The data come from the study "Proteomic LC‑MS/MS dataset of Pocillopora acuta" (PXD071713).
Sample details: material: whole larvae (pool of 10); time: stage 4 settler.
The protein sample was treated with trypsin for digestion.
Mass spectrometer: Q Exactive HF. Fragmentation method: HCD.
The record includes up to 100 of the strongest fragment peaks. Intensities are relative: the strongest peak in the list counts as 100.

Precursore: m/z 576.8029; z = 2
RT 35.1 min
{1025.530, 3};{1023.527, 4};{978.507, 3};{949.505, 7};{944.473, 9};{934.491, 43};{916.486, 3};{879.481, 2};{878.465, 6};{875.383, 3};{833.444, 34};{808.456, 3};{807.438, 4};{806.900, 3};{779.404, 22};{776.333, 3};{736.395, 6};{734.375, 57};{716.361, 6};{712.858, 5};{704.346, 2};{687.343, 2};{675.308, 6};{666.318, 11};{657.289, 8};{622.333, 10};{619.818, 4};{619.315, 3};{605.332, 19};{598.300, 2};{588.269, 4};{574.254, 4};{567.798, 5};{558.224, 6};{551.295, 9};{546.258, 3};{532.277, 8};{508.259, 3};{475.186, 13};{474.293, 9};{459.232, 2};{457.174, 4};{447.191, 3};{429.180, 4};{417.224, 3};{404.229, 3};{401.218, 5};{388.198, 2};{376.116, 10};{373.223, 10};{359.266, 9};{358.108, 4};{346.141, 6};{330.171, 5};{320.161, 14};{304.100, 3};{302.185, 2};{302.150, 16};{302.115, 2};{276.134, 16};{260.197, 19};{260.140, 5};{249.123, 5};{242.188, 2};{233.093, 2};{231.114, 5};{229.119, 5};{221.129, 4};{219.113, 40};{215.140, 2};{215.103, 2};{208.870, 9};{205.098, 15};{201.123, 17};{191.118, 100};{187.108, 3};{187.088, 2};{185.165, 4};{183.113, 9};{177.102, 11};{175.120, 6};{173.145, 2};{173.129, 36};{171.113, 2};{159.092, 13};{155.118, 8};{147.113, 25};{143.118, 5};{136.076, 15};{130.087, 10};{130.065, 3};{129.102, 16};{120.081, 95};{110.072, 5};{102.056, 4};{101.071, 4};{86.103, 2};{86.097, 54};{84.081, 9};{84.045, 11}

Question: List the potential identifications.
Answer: AFTVEMDVIK - very strong

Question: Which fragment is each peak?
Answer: {"y1 +K": 147.113, "y2 +I": 260.197, "y3 +V": 359.266, "y4 +D": 474.293, "y5 +M": 605.332, "y6 +E": 734.375, "y7 +V": 833.444, "y7²⁺": 417.224, "y8 +T": 934.491, "b2 +AF": 219.113, "b3 +T": 320.161, "y1-H2O": 129.102, "y1-NH3": 130.087, "y2-H2O": 242.188, "y6-H2O": 716.361, "y8-H2O": 916.486, "y8-NH3²⁺": 459.232, "y9-H2O²⁺": 532.277, "b3-H2O": 302.150, "b4-H2O": 401.218, "b7-H2O": 776.333, "a2": 191.118, "precursor-H2O²⁺": 567.798, "internal TV-CO": 173.129, "internal TV-H2O": 183.113, "internal DV-CO": 187.108, "internal TV": 201.123, "internal DV": 215.103, "internal FT-CO": 221.129, "internal VE": 229.119, "internal FT-H2O": 231.114, "internal FT": 249.123, "internal MDV": 346.141, "internal EMD-H2O": 358.108, "internal EMD": 376.116, "internal VEMD": 475.186, "immonium E-H2O": 84.045, "immonium K-NH3": 84.081, "immonium L/I": 86.097, "immonium E": 102.056, "immonium F": 120.081}

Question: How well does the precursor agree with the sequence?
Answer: The calculated value is m/z 576.8021, and the resulting error is +1.4 ppm.